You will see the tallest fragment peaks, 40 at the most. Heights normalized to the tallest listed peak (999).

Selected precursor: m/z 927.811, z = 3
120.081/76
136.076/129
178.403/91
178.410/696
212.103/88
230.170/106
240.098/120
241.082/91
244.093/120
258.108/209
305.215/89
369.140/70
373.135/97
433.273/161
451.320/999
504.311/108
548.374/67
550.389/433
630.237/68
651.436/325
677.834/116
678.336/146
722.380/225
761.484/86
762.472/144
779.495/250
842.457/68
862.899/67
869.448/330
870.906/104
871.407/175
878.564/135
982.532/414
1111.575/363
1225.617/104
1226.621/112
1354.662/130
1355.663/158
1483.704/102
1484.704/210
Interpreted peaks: 451.320 -> y1 +K[TMTpro]; 550.389 -> y2 +V; 651.436 -> y3 +T; 779.495 -> y4 +Q; 878.564 -> y5 +V; 433.273 -> b1 +[TMTpro]-Q; 504.311 -> b2 +A; 722.380 -> b3 +W[Dioxidation]; 869.448 -> b4 +F; 982.532 -> b5 +I; 1111.575 -> b6 +E; 1225.617 -> b7 +N; 1354.662 -> b8 +E; 1483.704 -> b9 +E; 761.484 -> y4-18; 762.472 -> y4-17; 240.098 -> int EQ-18; 244.093 -> int EN; 258.108 -> int EQ; 373.135 -> int ENE; 120.081 -> F immonium; 136.076 -> Y immonium; 305.215 -> tag ion; 1226.621 -> b7 isotope; 1355.663 -> b8 isotope
Assignment: [TMTpro]-QAW[Dioxidation]FIENEEQEYVQTVK[TMTpro]
Confidence: very likely
Formula: C113[13C]14H191N25[15N]4O40; Share of listed intensity explained: 71%; Bond coverage: 14 of 16; From protein: Annexin A1 (ANXA1, P04083); Protein positions: 10-26; Measured neutral mass: 2780.411 Da; Order taken from the database: Q10-Y12

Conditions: The sample derives from Homo sapiens. The sample: strain: HCT116; material: cell lysate; extract: soluble fraction after 48-58 °C heat gradient; multiplexed treatments: water control, O-acetyl-ADP-ribose, ADP-ribose, nicotinamide, NAD, AMP (1 mM each). Digestion enzyme: trypsin. Spectra from Orbitrap Fusion Lumos, fragmentation method HCD.